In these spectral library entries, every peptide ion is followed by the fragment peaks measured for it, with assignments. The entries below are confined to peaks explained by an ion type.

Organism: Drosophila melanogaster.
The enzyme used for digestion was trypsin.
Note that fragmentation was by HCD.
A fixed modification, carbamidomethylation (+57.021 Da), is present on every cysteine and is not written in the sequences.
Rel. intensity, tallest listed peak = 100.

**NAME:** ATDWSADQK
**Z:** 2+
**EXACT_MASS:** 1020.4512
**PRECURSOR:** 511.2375
         M/Z         Int.          ion
======================================
     101.072           16        Imm-Q
     129.103           32      y1-H2O+
     130.087           15      y1-NH3+
     145.098          100          a2+
     147.113           19          y1+
     155.082           12      b2-H2O+
     159.092           13        Imm-W
     173.093           85          b2+
     257.162            5      y2-H2O+
     258.146           10      y2-NH3+
     270.110            7      b3-H2O+
     275.172           11          y2+
     373.174            6      y3-NH3+
     390.199            4          y3+
     461.237           11          y4+
     548.270           20          y5+
     734.350           14          y6+
Conf.: 0.99

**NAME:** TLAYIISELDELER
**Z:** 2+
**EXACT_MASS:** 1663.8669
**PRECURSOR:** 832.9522
         M/Z         Int.          ion
======================================
     136.076           23        Imm-Y
     157.135            6   int(LA-CO)
     158.094            5      y1-NH3+
     175.120           21          y1+
     185.129            5      int(LA)
     187.145           67          a2+
     197.129            9      b2-H2O+
     201.124            8      int(IS)
     215.140           68          b2+
     235.109           18      int(AY)
     249.161            8   int(YI-CO)
     268.166            7      b3-H2O+
     277.157            8      int(YI)
     286.177           66          b3+
     304.162            6          y2+
     348.193           13     int(LAY)
     421.247           15          a4+
     431.231            9      b4-H2O+
     449.241           24          b4+
     544.317           12      b5-H2O+
     546.290           11          y4+
     562.326            6          b5+
     661.319            9          y5+
     774.401           18          y6+
     903.443           17          y7+
     990.478           77          y8+
    1085.546            7      y9-H2O+
    1103.564          100          y9+
    1216.646           42         y10+
    1379.708           20         y11+
    1450.742           15         y12+
    1451.754           16     y12+ M+1
Conf.: 0.90

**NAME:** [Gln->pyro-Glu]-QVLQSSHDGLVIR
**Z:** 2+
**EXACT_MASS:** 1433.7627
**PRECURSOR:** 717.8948
         M/Z         Int.          ion
======================================
     101.072           31        Imm-Q
     110.072           65        Imm-H
     175.120           90          y1+
     288.203           17          y2+
     324.193           38          b3+
     341.218           19     int(VLQ)
     387.274           20          y3+
     452.250           18          b4+
     492.268           15         y9++
     539.280           13          b5+
     547.785           16    y10-NH3++
     557.380           63          y5+
     672.408           42          y6+
     709.389           13      p-NH3++
     809.469           45          y7+
     878.401           19          b8+
     896.503           49          y8+
     983.530          100          y9+
    1147.571           15         b11+
Conf.: 0.99

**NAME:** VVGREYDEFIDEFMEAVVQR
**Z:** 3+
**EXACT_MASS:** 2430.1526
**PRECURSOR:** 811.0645
         M/Z         Int.          ion
======================================
     120.082          100        Imm-F
     136.076           48        Imm-Y
     171.150           16          a2+
     175.120           16          y1+
     402.247           26          y3+
     501.315           37          y4+
     572.354           47          y5+
     701.397           60          y6+
     832.441           43          y7+
     948.448           27          b8+
     979.512           15          y8+
    1095.513           39          b9+
    1208.604           23         b10+
    1223.580           24         y10+
Conf.: 0.99